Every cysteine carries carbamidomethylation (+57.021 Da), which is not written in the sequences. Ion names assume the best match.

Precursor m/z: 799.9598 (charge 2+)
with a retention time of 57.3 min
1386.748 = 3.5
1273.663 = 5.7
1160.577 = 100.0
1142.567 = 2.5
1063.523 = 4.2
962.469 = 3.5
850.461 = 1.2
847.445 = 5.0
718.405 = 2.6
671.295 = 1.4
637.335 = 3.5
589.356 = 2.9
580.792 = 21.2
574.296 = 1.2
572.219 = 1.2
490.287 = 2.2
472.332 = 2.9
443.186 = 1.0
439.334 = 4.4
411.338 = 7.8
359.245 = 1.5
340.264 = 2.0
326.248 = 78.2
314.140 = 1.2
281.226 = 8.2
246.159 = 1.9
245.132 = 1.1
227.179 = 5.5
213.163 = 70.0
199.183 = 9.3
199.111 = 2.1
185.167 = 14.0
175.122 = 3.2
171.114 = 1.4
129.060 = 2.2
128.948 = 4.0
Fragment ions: 175.122 y1, 246.159 y2, 359.245 y3, 490.287 y4, 589.356 y5, 718.405 y6, 847.445 y7, 962.469 y8, 1063.523 y9, 1160.577 y10, 580.792 y10(2+), 1273.663 y11, 637.335 y11(2+), 1386.748 y12, 213.163 b2, 326.248 b3, 439.334 b4, 1142.567 y10-H2O, 185.167 a2, 411.338 a4, 171.114 PT-CO internal, 199.111 PT internal, 199.183 LL-CO internal, 227.179 LL internal, 314.140 PTD internal, 340.264 LLI internal, 443.186 PTDE internal, 671.295 PTDEEV internal
Ranked matches:
- VLLIPTDEEVMIAR	99%
Modifications: none
Calculated monoisotopic mass: 1597.8749 Da
Bonds covered: 12 of 13
Measured neutral mass: 1597.905 Da

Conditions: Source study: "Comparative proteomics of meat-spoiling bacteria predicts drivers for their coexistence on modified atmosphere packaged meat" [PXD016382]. Sample details: material: bacterial cells; medium: meat simulation medium; time: exponential growth phase. Peptides were produced with trypsin as the protease. Instrument = Q Exactive HF-X; fragmentation = HCD.